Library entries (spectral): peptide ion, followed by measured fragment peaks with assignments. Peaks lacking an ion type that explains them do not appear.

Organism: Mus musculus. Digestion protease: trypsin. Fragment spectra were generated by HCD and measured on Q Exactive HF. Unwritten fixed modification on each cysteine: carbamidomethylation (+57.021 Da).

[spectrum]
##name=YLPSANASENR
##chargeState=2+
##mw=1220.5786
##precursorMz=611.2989
质荷比	相对强度	归属
131.082	3	internal SA-CO
136.076	100	immonium Y
157.097	25	internal PS-CO
158.093	5	y1-NH3
159.077	3	internal SA
167.082	15	internal PS-H2O
175.119	21	y1
185.092	21	internal PS
186.087	3	internal AN
199.071	2	internal SE-H2O
217.082	2	internal SE
238.119	13	internal PSA-H2O
249.160	58	a2
255.109	2	internal SAN-H2O
256.130	5	internal PSA
272.136	9	y2-NH3
273.119	3	internal SAN
277.155	9	b2
289.162	18	y2
370.172	4	internal PSAN
401.180	3	y3-NH3
418.205	5	y3
441.209	4	internal PSANA
473.223	6	y9 2+
488.211	3	y4-NH3
505.237	22	y4
576.275	22	y5
673.291	5	y6-NH3
690.318	27	y6
744.327	3	y7-NH3
761.355	44	y7
830.376	5	y8-H2O
831.364	6	y8-NH3
848.387	72	y8
927.431	7	y9-H2O
928.419	6	y9-NH3
945.440	89	y9
Est. probability: 99%

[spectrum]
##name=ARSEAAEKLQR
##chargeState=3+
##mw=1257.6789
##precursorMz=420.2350
质荷比	相对强度	归属
112.087	7	immonium R-NH3
115.087	6	internal AA-CO
143.082	4	internal AA
157.109	5	y1-H2O
158.093	11	b3 2+
173.093	4	internal EA-CO
175.119	63	y1
189.087	6	internal SE-CO
201.087	4	internal EA
211.119	15	b2-NH3
217.082	7	internal SE
228.146	9	b2
240.134	24	internal EK-H2O
242.150	7	internal LQ
258.145	4	internal EK
264.169	5	y4-NH3 2+
272.682	7	y4 2+
285.167	3	y2-H2O
286.151	16	y2-NH3
288.119	5	internal SEA
303.178	36	y2
315.178	5	b3
399.236	5	y3-NH3
416.229	17	a4
416.262	100	y3
427.193	5	b4-NH3
444.221	55	b4
469.756	5	b9-H2O 2+
478.762	3	b9 2+
487.263	17	a5
498.231	3	b5-NH3
515.258	59	b5
527.330	7	y4-NH3
544.357	44	y4
558.300	42	a6
586.295	48	b6
655.389	8	y5-H2O
673.401	22	y5
687.343	31	a7
715.338	28	b7
744.439	6	y6
843.434	7	b8
Est. probability: 99%

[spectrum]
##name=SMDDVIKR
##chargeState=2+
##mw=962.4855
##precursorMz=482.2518
质荷比	相对强度	归属
112.087	2	immonium R-NH3
158.092	8	y1-NH3
175.119	60	y1
185.165	14	internal VI-CO
187.108	4	internal DV-CO
191.085	73	a2
201.069	2	b2-H2O
203.066	2	internal DD-CO
213.160	6	internal VI
215.103	3	internal DV
219.080	15	b2
231.061	5	internal DD
242.187	4	internal IK
247.075	6	internal MD
258.187	2	y4 2+
286.187	12	y2-NH3
303.214	14	y2
330.129	11	internal DDV
334.107	5	b3
362.102	4	internal MDD
373.214	3	y6 2+
399.272	4	y3-NH3
416.298	26	y3
438.734	2	y7 2+
449.134	4	b4
498.341	3	y4-NH3
515.367	49	y4
630.394	38	y5
727.417	5	y6-H2O
728.393	8	y6-NH3
745.421	100	y6
876.463	4	y7
Est. probability: 99%